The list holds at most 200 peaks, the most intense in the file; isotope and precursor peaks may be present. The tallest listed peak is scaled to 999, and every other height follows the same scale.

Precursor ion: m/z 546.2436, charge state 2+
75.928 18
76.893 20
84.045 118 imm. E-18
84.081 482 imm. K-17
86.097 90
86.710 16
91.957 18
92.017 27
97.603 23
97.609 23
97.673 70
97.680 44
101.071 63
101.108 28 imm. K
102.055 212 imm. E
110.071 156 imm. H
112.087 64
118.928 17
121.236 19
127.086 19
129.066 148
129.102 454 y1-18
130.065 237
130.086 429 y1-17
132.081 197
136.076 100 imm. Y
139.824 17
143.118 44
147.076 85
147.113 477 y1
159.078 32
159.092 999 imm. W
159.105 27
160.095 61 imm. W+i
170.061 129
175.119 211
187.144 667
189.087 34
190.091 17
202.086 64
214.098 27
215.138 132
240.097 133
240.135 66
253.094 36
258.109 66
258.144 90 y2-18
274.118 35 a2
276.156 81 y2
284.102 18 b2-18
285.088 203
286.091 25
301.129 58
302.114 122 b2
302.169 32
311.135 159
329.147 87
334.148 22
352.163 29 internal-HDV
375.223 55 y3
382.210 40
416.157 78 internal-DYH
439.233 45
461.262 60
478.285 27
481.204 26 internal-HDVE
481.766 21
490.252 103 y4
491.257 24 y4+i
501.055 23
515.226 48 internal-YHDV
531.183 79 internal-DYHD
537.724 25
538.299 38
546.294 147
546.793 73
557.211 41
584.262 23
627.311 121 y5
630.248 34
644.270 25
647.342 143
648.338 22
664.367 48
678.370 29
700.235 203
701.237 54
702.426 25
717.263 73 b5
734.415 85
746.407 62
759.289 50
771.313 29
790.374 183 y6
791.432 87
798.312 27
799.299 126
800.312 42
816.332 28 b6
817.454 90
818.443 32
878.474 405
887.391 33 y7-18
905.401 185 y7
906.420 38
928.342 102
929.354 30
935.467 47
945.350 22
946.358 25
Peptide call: WDYHDVEK [99%]
Molecular formula: C50H66N12O16
Calculated monoisotopic mass: 1090.4720 Da
Matched intensity: 45%
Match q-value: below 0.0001
From protein: Uncharacterized protein (LtaPh_2409100, A0A640KI98)
Residues: 794-801
Taxon: Leishmania tarentolae
Order not fixed by the main ion series: none
Probably co-isolated: TLSGPVVYTR, 2+, precursor 546.81. Ions: y1 175.119 | b2 215.138 | b3 302.169 | y3 439.233 | y4 538.299 | y8 878.474

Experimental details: The study covers Leishmania tarentolae and Trypanosoma cruzi cruzi. Digestion of the proteins employed trypsin. Tandem mass spectra were obtained on Q Exactive by means of HCD fragmentation.